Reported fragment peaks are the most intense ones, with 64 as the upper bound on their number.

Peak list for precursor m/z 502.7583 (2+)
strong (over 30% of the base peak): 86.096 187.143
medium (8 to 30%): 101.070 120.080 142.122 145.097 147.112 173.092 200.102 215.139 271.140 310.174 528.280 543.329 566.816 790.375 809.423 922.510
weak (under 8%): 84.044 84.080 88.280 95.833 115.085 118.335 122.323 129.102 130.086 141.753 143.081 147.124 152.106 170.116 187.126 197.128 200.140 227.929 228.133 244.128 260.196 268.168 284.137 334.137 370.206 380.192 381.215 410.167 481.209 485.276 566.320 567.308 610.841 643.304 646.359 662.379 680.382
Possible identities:
#1 TLFDFAYK (secure)
Modifications: none | Elemental formula: C50H69N9O13 | Calculated monoisotopic mass: 1003.5015 Da | Precursor error: +0.6 ppm | Backbone bonds with an ion: 6 of 7 | Residues the ladder does not order: T1-L2
Assignments: 84.080 [immonium K-NH3], 86.096 [immonium L/I], 120.080 [immonium F], 129.102 [y1-H2O], 130.086 [y1-NH3], 147.112 [y1], 187.143 [a2], 197.128 [b2-H2O], 215.139 [b2], 310.174 [y2], 334.137 [internal DFA], 381.215 [y3], 410.167 [internal FDF], 481.209 [internal FDFA], 528.280 [y4], 643.304 [y5], 790.375 [y6]
Another precursor seems to contribute: ITAAQVLEHPWIK (3+), giving 260.196 [y2], 543.329 [y4], 680.382 [y5], 809.423 [y6], 922.510 [y7]

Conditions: Organism(s): Arabidopsis thaliana. Seedling protein extract pulled down with GFP-Trap agarose, on-bead trypsin digestion, C18 ZipTip desalting, LC-MS/MS on Orbitrap Eclipse. The sample: material: seedlings; time: 1 week old; genotype: wild type; treatment: GFP-Trap pull-down; extract: GFP-Trap immunoprecipitate, on-bead digest. Protein digestion was performed with trypsin. The measurements used Orbitrap Eclipse as the mass spectrometer and HCD for fragmentation.